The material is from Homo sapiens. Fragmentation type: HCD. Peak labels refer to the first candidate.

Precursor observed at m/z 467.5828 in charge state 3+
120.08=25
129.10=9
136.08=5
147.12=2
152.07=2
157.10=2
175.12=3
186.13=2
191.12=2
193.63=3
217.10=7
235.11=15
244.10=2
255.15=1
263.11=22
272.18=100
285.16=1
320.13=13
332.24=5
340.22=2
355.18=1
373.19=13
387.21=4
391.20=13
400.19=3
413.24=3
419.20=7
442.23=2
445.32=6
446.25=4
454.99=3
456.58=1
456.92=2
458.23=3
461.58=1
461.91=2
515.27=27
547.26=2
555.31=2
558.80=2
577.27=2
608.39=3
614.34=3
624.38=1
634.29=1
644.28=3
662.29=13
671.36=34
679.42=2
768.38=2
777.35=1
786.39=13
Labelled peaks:
- imm F, 120.08
- y2, 272.18
- int. RFD, 419.20
- y8-H2O²⁺, 458.23
- precursor-H2O³⁺, 461.58
- precursor-NH3³⁺, 461.91
- y6, 671.36
- y7-H2O, 768.38
- y7, 786.39
Possible peptides:
1. [Acetyl]-LRRFDGVQDPR [high]
Modified residues: acetylation on the N-terminus; Calculated mass: 1399.7320 Da; Share of listed intensity explained: 47%; Bond coverage: 3 of 10; Source protein: Membrane-associated progesterone receptor component 1 (PGRMC1, O00264); Taxon: Homo sapiens; Precursor neutral mass: 1399.727 Da